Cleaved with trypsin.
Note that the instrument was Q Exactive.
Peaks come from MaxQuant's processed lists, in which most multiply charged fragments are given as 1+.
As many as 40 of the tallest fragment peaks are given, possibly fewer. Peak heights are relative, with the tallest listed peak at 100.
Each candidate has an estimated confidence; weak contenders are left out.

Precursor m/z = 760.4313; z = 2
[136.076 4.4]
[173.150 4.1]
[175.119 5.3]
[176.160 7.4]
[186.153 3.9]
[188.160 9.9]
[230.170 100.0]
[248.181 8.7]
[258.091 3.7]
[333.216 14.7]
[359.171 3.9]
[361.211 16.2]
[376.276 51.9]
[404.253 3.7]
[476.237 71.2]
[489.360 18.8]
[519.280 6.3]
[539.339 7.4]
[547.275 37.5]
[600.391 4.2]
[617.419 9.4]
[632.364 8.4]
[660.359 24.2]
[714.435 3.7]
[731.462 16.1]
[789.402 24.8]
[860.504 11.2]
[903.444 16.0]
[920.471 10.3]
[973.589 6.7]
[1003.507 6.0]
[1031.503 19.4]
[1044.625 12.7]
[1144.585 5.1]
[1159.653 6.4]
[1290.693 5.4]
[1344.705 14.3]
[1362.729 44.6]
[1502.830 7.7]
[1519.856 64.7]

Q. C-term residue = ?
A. Lysine, i.e. K.

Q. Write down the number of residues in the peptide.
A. It contains 9 residues.

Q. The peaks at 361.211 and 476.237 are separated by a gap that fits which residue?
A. The interval measures 115.026 and matches aspartate (D), residue mass 115.027.

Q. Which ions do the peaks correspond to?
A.
mz,ion
376.276,y1
489.360,y2
617.419,y3
731.462,y4
860.504,y5
973.589,y6
1044.625,y7
1159.653,y8
361.211,b1
476.237,b2
547.275,b3
660.359,b4
789.402,b5
903.444,b6
1031.503,b7
1144.585,b8
600.391,y3-NH3
714.435,y4-NH3
333.216,a1
519.280,a3
632.364,a4
1003.507,a7
1519.856,parent
230.170,cleaved tag

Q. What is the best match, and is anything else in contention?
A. [TMT6plex]-MDALENQLK[TMT6plex] (prob. 99%)

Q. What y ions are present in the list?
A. y1, y2, y3, y4, y5, y6, y7 and y8.

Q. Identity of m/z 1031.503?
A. The peak at m/z 1031.503 is assigned to b7, which represents the first 7 residues (MDALENQ), charge 1+.

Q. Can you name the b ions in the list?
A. b1, b2, b3, b4, b5, b6, b7 and b8.